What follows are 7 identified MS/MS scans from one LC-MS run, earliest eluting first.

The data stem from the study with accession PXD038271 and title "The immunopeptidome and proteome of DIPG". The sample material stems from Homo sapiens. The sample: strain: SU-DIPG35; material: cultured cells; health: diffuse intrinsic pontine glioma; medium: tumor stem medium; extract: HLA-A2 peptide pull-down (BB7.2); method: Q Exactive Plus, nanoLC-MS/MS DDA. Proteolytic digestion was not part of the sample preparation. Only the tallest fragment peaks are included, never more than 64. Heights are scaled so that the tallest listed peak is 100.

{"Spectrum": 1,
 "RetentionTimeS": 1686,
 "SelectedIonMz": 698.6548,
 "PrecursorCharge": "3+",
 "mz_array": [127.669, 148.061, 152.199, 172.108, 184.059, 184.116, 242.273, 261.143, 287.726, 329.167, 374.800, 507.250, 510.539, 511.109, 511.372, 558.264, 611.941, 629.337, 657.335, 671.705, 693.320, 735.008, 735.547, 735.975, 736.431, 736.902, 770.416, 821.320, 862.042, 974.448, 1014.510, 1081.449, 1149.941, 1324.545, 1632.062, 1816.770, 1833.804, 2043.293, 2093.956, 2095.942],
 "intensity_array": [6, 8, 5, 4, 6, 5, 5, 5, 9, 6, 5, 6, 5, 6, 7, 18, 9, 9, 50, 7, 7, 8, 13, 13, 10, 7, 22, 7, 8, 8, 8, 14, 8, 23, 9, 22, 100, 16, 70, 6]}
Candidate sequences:
* TRDGQVINETSQHHDDLE	90%
Error: +0.8 ppm; From protein: Vimentin (VIM, P08670); Order not shown by the fragments: T1-Q5, N8-E9, T10-D16
Ion assignments:
148.061 y1
261.143 y2
329.167 b6^2
507.250 b9^2
558.264 b5
629.337 a6
657.335 b6
770.416 b7
1081.449 y9
1324.545 y11
1816.770 b16-NH3
1833.804 b16
2093.956 prec

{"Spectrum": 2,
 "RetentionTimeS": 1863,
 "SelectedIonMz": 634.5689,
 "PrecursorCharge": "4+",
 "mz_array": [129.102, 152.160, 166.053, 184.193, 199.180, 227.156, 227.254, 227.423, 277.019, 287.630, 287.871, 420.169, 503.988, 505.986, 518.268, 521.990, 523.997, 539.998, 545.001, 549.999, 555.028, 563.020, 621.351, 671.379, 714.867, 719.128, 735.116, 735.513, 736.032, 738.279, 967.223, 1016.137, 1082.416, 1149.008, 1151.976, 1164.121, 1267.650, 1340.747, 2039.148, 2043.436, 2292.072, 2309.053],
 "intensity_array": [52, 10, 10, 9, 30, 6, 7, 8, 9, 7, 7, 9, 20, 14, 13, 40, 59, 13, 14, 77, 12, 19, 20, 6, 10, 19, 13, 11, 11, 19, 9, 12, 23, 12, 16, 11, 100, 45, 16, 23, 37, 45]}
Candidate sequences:
* LIKTVETRDGQVINETSQHHDD	90%
Error: +4.1 ppm; From protein: Vimentin (VIM, P08670); Order not shown by the fragments: K3-Q11, N14-E15, S17-D22
Ion assignments:
199.180 a2
420.169 y7^2
621.351 b11^2
738.279 y6
1082.416 y9
1340.747 b12
2292.072 y20-NH3
2309.053 y20

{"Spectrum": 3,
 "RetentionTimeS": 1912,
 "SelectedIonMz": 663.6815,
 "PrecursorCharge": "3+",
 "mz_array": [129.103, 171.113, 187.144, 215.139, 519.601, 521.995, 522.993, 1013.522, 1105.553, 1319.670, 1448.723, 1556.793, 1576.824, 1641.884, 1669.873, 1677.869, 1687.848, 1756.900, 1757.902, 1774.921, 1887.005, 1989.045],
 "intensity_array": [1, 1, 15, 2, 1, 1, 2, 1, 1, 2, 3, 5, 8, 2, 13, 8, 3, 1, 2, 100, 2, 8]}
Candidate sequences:
* TLPTKETIEQEKRSEIS	90%
Error: -10.0 ppm; From protein: Thymosin beta-10 (TMSB10, P63313); Order not shown by the fragments: T1-L2, T7-I8, E9-S14, E15-S17
Ion assignments:
187.144 a2
215.139 b2
1105.553 y9
1319.670 y11
1448.723 y12
1576.824 y13
1641.884 b14
1677.869 y14
1756.900 y15-H2O
1757.902 y15-NH3
1774.921 y15
1989.045 prec

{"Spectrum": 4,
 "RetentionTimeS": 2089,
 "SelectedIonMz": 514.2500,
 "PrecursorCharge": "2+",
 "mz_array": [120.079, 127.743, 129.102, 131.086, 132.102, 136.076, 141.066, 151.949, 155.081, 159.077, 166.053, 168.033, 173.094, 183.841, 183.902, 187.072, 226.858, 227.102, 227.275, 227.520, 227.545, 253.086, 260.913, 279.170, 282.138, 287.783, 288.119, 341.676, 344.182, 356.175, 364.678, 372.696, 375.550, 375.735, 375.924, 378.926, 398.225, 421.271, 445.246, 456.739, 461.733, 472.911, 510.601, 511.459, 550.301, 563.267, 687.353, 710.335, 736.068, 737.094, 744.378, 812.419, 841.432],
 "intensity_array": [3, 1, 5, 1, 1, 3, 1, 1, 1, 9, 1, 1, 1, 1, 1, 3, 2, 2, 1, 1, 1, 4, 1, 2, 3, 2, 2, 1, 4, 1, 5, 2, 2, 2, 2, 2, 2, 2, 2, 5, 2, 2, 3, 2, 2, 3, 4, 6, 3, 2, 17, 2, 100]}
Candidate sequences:
* DAPGHRDFI	99%
Error: -2.8 ppm; Order not shown by the fragments: R6-D7
Ion assignments:
120.079 immonium F
132.102 y1
155.081 internal-PG
159.077 a2
187.072 b2
279.170 y2
344.182 y5^2
372.696 y6^2
456.739 y8^2
550.301 y4
563.267 internal-PGHRD
687.353 y5
710.335 internal-PGHRDF
744.378 y6
841.432 y7

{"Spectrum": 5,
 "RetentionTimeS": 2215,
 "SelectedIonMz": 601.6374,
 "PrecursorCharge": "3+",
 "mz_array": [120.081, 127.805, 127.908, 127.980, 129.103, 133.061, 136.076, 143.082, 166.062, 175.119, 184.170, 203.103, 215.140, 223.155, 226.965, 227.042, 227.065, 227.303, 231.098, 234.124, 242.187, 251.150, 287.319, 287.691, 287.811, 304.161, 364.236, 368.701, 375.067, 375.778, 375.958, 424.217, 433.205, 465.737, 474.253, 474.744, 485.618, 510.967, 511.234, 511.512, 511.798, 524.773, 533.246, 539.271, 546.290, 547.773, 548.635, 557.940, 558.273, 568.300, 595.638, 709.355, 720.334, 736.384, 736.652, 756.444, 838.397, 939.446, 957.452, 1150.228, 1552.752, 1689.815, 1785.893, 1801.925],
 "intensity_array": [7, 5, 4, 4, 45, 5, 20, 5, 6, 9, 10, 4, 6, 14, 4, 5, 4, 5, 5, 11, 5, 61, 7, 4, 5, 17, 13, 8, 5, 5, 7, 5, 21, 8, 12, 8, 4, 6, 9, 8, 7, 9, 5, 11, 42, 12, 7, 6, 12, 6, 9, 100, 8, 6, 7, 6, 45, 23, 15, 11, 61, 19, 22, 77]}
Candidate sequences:
* LHLKEDQTEYLEER	99%
Error: +3.2 ppm; Order not shown by the fragments: K4-D6
Ion assignments:
136.076 immonium Y
175.119 y1
203.103 internal-TE-CO
223.155 a2
231.098 internal-TE
242.187 internal-LK
251.150 b2
304.161 y2
364.236 b3
368.701 b6^2
424.217 b7-NH3^2
433.205 y3
474.253 b8-H2O^2
474.744 b8-NH3^2
539.271 b9-NH3^2
546.290 y4
547.773 b9^2
595.638 prec-H2O^3
709.355 y5
720.334 y11^2
838.397 y6
939.446 y7
1552.752 y12
1689.815 y13

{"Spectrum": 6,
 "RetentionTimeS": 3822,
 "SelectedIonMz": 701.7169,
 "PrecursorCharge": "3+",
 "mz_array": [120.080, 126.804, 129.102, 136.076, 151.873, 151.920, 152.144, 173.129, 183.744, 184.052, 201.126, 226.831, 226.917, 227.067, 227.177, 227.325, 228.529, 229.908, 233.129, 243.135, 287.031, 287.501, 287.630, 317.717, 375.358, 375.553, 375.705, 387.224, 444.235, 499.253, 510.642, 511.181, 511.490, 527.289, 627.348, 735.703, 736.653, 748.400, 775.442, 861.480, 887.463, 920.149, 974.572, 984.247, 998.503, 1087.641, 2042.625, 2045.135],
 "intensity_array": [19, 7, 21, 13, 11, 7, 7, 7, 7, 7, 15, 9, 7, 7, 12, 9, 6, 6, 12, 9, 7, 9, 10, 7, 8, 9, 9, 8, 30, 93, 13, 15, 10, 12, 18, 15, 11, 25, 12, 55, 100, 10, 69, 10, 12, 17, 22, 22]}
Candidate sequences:
* KVNTFSALLLEPYKPPSAQ	90%
Error: -5.9 ppm; From protein: ATPase GET3 (GET3, O43681); Order not shown by the fragments: K1-A7, P12-Y13, P15-Q19
Ion assignments:
120.080 immonium F
136.076 immonium Y
227.177 internal-LL
243.135 internal-LE
444.235 y8^2
499.253 y5
627.348 y6
748.400 b7
861.480 b8
887.463 y8
974.572 b9
998.503 y9-H2O
1087.641 b10

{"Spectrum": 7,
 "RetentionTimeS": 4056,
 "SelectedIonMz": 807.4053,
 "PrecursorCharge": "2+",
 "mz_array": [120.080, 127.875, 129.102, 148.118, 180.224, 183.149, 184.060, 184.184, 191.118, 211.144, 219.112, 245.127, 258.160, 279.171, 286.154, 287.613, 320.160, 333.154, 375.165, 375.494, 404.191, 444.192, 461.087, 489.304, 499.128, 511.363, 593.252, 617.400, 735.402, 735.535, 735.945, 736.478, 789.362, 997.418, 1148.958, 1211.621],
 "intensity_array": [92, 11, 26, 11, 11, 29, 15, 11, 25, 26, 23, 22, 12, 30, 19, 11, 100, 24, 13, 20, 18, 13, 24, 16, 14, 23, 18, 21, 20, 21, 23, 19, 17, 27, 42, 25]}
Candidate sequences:
* FANAGM(+15.99)NQFKPIFL	90%
Error: -6.9 ppm; From protein: Alanine--tRNA ligase, cytoplasmic (AARS1, P49588); Order not shown by the fragments: F1-A2, G5-F9, P11-I12, F13-L14
Ion assignments:
120.080 immonium F
191.118 a2
219.112 b2
279.171 y2
333.154 b3
404.191 b4
444.192 b5-NH3
489.304 y4
617.400 y5
997.418 b9